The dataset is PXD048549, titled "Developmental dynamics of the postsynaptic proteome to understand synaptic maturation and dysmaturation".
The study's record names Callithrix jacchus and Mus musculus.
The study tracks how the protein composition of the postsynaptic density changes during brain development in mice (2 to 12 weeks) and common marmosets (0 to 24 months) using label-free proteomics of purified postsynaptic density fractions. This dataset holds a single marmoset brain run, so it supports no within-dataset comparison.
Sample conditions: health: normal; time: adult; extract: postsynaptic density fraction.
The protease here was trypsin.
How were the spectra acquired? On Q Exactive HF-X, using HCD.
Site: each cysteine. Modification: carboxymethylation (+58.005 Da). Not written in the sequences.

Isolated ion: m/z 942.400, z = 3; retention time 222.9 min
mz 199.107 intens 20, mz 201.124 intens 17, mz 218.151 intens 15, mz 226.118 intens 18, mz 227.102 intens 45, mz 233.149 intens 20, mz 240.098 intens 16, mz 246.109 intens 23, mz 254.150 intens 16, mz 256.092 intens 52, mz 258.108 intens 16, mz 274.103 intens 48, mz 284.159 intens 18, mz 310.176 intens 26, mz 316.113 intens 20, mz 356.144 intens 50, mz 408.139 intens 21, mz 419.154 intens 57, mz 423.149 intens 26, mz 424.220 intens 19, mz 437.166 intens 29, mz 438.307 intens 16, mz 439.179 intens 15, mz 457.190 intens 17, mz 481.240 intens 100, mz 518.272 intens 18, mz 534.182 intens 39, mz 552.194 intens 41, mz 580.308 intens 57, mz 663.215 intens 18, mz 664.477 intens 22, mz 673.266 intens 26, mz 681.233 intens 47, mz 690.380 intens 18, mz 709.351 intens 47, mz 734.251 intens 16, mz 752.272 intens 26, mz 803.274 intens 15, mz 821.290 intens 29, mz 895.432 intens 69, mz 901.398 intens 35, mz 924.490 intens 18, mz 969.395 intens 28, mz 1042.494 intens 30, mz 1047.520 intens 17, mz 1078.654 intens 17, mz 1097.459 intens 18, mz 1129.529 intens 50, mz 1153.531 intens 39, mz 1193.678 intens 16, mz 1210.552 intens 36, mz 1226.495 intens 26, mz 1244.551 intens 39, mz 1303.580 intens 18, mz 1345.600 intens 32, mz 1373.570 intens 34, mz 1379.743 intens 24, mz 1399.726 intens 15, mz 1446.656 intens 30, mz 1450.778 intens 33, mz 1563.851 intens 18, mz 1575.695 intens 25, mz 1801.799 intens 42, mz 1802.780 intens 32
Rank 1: TTPQYMENMEQVFEQCQQFEEK [60%] / something else [40%]
Measured neutral mass: 2824.178 Da
Identified fragments:
mz 199.107 intens 20 ?, mz 201.124 intens 17 ?, mz 218.151 intens 15 ?, mz 226.118 intens 18 ?, mz 227.102 intens 45 ?, mz 233.149 intens 20 ?, mz 240.098 intens 16 ?, mz 246.109 intens 23 ?, mz 254.150 intens 16 ?, mz 256.092 intens 52 ?, mz 258.108 intens 16 ?, mz 274.103 intens 48 ?, mz 284.159 intens 18 ?, mz 310.176 intens 26 ?, mz 316.113 intens 20 ?, mz 356.144 intens 50 ?, mz 408.139 intens 21 ?, mz 419.154 intens 57 ?, mz 423.149 intens 26 ?, mz 424.220 intens 19 ?, mz 437.166 intens 29 ?, mz 438.307 intens 16 ?, mz 439.179 intens 15 ?, mz 457.190 intens 17 ?, mz 481.240 intens 100 ?, mz 518.272 intens 18 ?, mz 534.182 intens 39 ?, mz 552.194 intens 41 ?, mz 580.308 intens 57 ?, mz 663.215 intens 18 ?, mz 664.477 intens 22 ?, mz 673.266 intens 26 ?, mz 681.233 intens 47 ?, mz 690.380 intens 18 ?, mz 709.351 intens 47 ?, mz 734.251 intens 16 ?, mz 752.272 intens 26 ?, mz 803.274 intens 15 ?, mz 821.290 intens 29 ?, mz 895.432 intens 69 ?, mz 901.398 intens 35 ?, mz 924.490 intens 18 ?, mz 969.395 intens 28 y7, mz 1042.494 intens 30 ?, mz 1047.520 intens 17 ?, mz 1078.654 intens 17 ?, mz 1097.459 intens 18 y8, mz 1129.529 intens 50 ?, mz 1153.531 intens 39 ?, mz 1193.678 intens 16 ?, mz 1210.552 intens 36 ?, mz 1226.495 intens 26 y9, mz 1244.551 intens 39 ?, mz 1303.580 intens 18 ?, mz 1345.600 intens 32 ?, mz 1373.570 intens 34 y10, mz 1379.743 intens 24 ?, mz 1399.726 intens 15 ?, mz 1446.656 intens 30 ?, mz 1450.778 intens 33 ?, mz 1563.851 intens 18 ?, mz 1575.695 intens 25 ?, mz 1801.799 intens 42 ?, mz 1802.780 intens 32 ?